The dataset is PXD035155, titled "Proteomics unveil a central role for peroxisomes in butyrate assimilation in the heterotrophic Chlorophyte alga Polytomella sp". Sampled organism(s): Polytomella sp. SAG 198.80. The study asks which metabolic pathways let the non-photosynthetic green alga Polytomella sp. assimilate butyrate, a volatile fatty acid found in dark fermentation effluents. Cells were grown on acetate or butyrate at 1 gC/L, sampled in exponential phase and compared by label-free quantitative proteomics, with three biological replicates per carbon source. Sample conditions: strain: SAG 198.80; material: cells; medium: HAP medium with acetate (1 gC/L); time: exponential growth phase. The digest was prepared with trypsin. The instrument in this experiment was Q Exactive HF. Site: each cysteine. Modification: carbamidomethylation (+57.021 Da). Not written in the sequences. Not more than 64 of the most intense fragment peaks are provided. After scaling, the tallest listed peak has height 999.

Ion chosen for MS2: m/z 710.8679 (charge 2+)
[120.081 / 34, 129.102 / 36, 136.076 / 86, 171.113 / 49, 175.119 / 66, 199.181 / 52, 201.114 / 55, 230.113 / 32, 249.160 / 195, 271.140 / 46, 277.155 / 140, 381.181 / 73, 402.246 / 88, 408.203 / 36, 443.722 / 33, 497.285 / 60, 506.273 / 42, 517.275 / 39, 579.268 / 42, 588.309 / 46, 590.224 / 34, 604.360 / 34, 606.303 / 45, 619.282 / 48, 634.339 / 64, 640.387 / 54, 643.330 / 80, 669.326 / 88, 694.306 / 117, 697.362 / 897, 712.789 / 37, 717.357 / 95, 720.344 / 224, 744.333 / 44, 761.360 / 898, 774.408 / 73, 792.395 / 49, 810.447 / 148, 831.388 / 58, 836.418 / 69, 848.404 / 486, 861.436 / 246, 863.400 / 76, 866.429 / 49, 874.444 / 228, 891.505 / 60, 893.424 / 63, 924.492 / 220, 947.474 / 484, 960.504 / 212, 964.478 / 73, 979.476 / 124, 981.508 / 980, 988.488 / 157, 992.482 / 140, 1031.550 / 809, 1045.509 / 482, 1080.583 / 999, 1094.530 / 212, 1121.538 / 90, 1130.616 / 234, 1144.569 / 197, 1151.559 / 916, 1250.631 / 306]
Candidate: IYVGNLPM[Oxidation]DVQR
Est. probability: 75%
Other possibilities: none close
Precursor neutral mass: 1419.721 Da
Identified fragments:
[120.081 / 34 (unassigned), 129.102 / 36 (unassigned), 136.076 / 86 (imm(Y)), 171.113 / 49 (unassigned), 175.119 / 66 (y1), 199.181 / 52 (unassigned), 201.114 / 55 (unassigned), 230.113 / 32 (unassigned), 249.160 / 195 (a2), 271.140 / 46 (int(VGN)), 277.155 / 140 (b2), 381.181 / 73 (y6(2+)), 402.246 / 88 (y3), 408.203 / 36 (unassigned), 443.722 / 33 (unassigned), 497.285 / 60 (unassigned), 506.273 / 42 (unassigned), 517.275 / 39 (y4), 579.268 / 42 (unassigned), 588.309 / 46 (unassigned), 590.224 / 34 (unassigned), 604.360 / 34 (unassigned), 606.303 / 45 (unassigned), 619.282 / 48 (unassigned), 634.339 / 64 (unassigned), 640.387 / 54 (unassigned), 643.330 / 80 (unassigned), 669.326 / 88 (unassigned), 694.306 / 117 (unassigned), 697.362 / 897 (y6-CH4SO), 712.789 / 37 (unassigned), 717.357 / 95 (unassigned), 720.344 / 224 (unassigned), 744.333 / 44 (y6-NH3), 761.360 / 898 (y6), 774.408 / 73 (unassigned), 792.395 / 49 (unassigned), 810.447 / 148 (y7-CH4SO), 831.388 / 58 (unassigned), 836.418 / 69 (unassigned), 848.404 / 486 (unassigned), 861.436 / 246 (unassigned), 863.400 / 76 (unassigned), 866.429 / 49 (unassigned), 874.444 / 228 (y7), 891.505 / 60 (unassigned), 893.424 / 63 (unassigned), 924.492 / 220 (y8-CH4SO), 947.474 / 484 (unassigned), 960.504 / 212 (unassigned), 964.478 / 73 (unassigned), 979.476 / 124 (unassigned), 981.508 / 980 (y9-CH4SO), 988.488 / 157 (y8), 992.482 / 140 (unassigned), 1031.550 / 809 (unassigned), 1045.509 / 482 (y9), 1080.583 / 999 (y10-CH4SO), 1094.530 / 212 (unassigned), 1121.538 / 90 (unassigned), 1130.616 / 234 (unassigned), 1144.569 / 197 (y10), 1151.559 / 916 (unassigned), 1250.631 / 306 (unassigned)]